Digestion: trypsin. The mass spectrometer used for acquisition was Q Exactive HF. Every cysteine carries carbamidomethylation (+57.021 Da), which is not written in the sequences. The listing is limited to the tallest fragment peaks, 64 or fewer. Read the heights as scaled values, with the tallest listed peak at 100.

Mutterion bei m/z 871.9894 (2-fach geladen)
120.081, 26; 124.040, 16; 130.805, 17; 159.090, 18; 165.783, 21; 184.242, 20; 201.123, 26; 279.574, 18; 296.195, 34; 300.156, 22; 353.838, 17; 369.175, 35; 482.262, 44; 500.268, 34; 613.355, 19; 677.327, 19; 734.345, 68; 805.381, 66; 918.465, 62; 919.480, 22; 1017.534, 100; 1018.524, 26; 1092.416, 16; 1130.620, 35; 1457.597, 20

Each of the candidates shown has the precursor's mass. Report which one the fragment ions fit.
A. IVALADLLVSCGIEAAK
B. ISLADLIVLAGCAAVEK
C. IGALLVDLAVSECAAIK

B

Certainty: 0.99
Assignments: y6 = 677.327; y7 = 734.345; y8 = 805.381; y9 = 918.465; y10 = 1017.534; y11 = 1130.620; b2 = 201.123; b5 = 500.268; b6 = 613.355; b3-H2O = 296.195; b5-H2O = 482.262; int(LAD) = 300.156